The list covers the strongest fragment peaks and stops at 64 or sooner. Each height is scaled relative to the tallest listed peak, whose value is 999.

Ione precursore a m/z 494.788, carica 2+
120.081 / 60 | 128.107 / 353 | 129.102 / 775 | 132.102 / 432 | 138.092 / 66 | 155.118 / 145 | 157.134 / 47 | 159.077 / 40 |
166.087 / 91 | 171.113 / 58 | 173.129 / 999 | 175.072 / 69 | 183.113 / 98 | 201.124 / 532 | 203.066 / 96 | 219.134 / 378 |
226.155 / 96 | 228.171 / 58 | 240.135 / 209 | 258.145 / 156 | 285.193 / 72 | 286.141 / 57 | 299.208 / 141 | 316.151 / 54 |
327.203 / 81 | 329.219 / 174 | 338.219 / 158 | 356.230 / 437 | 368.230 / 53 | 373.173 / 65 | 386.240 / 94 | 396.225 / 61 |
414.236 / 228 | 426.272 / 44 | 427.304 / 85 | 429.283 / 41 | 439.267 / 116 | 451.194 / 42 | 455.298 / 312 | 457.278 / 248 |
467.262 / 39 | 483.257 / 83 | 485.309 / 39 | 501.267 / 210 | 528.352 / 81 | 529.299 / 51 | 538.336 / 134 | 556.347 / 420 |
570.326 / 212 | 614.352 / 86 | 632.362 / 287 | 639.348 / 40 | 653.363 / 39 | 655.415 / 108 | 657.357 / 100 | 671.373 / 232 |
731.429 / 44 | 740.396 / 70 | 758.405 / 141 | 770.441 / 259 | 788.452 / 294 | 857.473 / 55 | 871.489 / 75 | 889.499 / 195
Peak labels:
mz,ion
132.102,y1 +L
219.134,y2 +S
632.362,y6
731.429,y7 +V
788.452,y8 +G
889.499,y9 +T
201.124,b2 +VT
258.145,b3 +G
485.309,b5 +VK
556.347,b6 +A
655.415,b7 +V
770.441,b8 +D
857.473,b9 +S
316.151,y3-18
614.352,y6-18
871.489,y9-18
183.113,b2-18
240.135,b3-18
538.336,b6-18
173.129,a2
528.352,a6
159.077,internal TG
171.113,internal AV
175.072,internal DS-28
203.066,internal DS
228.171,internal VK
285.193,internal GVK
286.141,internal AVD
299.208,internal VKA
356.230,internal GVKA
373.173,internal AVDS
386.240,internal TGVK
414.236,internal KAVD
Possible sequences:
#1 VTGVKAVDSL - near certain
Monoisotopic mass: 987.5601 Da
Explained intensity: 60%
Cleavages seen: 9 of 9
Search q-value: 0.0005
Protein match: ATP synthase subunit alpha, mitochondrial (atp-1, Q9XXK1)
Location: 175-184
Taxon: Caenorhabditis elegans
Measured neutral mass: 987.561 Da
Cleavage: one end was not made by the enzyme

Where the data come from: Origin (species): Caenorhabditis elegans. Sample conditions: strain: syp-4::ha(ie29); gfp::cosa-1(meIs8); genotype: HA-tagged SYP-4, GFP-tagged COSA-1; material: meiotic nuclei from germline; time: young adult (48 hours after L1); medium: peptone-enriched nematode growth medium with E. coli OP50; treatment: bait: anti-HA antibody (SYP-4::HA); extract: anti-HA immunoprecipitation, in-gel digestion. Proteins were digested with chymotrypsin.